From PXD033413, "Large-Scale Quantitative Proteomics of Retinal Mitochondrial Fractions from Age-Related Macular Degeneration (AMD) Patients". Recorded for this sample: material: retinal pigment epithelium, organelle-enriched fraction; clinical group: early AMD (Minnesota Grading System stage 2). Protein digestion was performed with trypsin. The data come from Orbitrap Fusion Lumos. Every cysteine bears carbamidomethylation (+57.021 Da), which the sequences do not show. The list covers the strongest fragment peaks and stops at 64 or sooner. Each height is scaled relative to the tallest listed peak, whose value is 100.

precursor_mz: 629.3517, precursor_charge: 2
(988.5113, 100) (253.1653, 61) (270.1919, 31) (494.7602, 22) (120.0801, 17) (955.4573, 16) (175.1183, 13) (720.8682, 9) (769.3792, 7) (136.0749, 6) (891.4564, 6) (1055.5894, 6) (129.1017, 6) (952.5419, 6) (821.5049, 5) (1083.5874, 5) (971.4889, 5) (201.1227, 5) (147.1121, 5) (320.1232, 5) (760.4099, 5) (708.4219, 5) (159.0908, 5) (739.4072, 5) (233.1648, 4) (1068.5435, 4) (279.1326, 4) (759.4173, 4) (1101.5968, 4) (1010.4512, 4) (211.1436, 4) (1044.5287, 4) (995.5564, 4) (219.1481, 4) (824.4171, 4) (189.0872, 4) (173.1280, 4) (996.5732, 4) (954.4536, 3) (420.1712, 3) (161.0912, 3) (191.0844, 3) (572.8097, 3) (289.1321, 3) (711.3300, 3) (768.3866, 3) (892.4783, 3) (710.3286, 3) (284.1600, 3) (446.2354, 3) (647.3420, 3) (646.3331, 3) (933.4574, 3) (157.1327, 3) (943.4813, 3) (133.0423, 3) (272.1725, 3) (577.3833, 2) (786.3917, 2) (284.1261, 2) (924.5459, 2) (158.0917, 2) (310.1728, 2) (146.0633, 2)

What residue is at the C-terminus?
Arginine (R)

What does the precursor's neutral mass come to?
Taking the proton mass 1.00728 off the m/z and then multiplying by 2 gives 1256.689 Da.

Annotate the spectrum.
175.1183  y1 +R
891.4564  y7
446.2354  y7^2
988.5113  y8 +P
494.7602  y8^2
572.8097  y9^2 +R
270.1919  b2 +LR
577.3833  b5 +PPI
708.4219  b6 +M
821.5049  b7 +I
952.5419  b8 +M
1083.5874  b9 +M
158.0917  y1-NH3
289.1321  y2-NH3
420.1712  y3-NH3
971.4889  y8-NH3
253.1653  b2-NH3
924.5459  a8
1055.5894  a9
211.1436  int(PI)

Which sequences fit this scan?
LRPPIMIMMR (99%)